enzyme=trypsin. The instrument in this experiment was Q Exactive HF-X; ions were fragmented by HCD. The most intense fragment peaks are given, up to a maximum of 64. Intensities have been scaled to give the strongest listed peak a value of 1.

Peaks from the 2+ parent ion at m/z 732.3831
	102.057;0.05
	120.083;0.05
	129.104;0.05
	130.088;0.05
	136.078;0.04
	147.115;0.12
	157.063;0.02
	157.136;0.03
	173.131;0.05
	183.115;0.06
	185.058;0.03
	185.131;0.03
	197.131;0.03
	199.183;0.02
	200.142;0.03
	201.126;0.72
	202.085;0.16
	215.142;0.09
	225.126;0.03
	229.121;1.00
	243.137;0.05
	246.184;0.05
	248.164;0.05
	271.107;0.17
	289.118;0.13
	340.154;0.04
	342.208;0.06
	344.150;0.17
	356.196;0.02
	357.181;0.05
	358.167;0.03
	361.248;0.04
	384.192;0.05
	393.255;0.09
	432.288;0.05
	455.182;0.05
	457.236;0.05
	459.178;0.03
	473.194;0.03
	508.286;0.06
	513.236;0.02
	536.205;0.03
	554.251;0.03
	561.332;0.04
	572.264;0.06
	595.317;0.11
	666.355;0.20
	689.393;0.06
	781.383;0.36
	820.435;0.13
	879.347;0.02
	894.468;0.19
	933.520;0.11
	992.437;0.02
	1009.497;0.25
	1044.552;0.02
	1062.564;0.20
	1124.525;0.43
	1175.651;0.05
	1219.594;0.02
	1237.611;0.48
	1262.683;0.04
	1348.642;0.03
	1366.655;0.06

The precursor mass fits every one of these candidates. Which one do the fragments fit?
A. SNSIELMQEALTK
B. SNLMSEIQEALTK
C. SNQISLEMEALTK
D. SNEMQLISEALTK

Option: A; peptide: SNSIELMQEALTK.

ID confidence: 99%
Peak assignments: imm. E 102.057, y1-H2O 129.104, y1-NH3 130.088, y1 147.115, b2-NH3 185.058, b2 202.085, y2 248.164, b3-H2O 271.107, b3 289.118, y3 361.248, b4-H2O 384.192, y4 432.288, b5-H2O 513.236, y5 561.332, y6 689.393, y7 820.435, y8 933.520, y9-H2O 1044.552, y9 1062.564, y10 1175.651, y11 1262.683
Further peaks fit a co-eluting peptide: VELDDLDASDFVK [z=2] - b2 229.121, y2 246.184, b3 342.208, y3 393.255, b4 457.236, y4 508.286, b5 572.264, y5 595.317, y6 666.355, y7 781.383, y8 894.468, y9 1009.497, y10 1124.525, y11 1237.611, y12 1366.655